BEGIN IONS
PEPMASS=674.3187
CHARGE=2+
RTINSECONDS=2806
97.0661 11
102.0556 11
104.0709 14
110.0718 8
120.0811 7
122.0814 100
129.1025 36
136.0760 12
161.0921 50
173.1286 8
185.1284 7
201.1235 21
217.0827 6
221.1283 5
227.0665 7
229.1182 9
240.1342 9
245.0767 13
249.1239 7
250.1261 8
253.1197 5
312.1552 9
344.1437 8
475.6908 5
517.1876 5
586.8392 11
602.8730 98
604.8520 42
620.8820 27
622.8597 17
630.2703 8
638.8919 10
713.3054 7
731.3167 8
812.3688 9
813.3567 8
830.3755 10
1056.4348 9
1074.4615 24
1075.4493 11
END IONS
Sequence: ISEGNETVEDIAA
Probability correct: 99%
Mods: none | Monoisotopic mass: 1346.6202 Da | Intensity explained: 28% | Order taken from the database: I1-S2, E3-E6, E9-D10
Annotation:
- 102.0556: imm. E
- 161.0921: y2
- 173.1286: a2
- 201.1235: b2
- 312.1552: b3-H2O
- 344.1437: int VED
- 630.2703: b6
- 713.3054: b7-H2O
- 731.3167: b7
- 812.3688: b8-H2O
- 813.3567: b8-NH3
- 830.3755: b8
- 1056.4348: b10-H2O
- 1074.4615: b10

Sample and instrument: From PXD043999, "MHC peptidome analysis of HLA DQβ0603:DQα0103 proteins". Material from Homo sapiens was analysed. Sample conditions: material: EBV-transformed B cell line, HLA-DQ peptidome. Prep note: protease digestion skipped. Tandem mass spectra were obtained on Q Exactive by means of HCD fragmentation.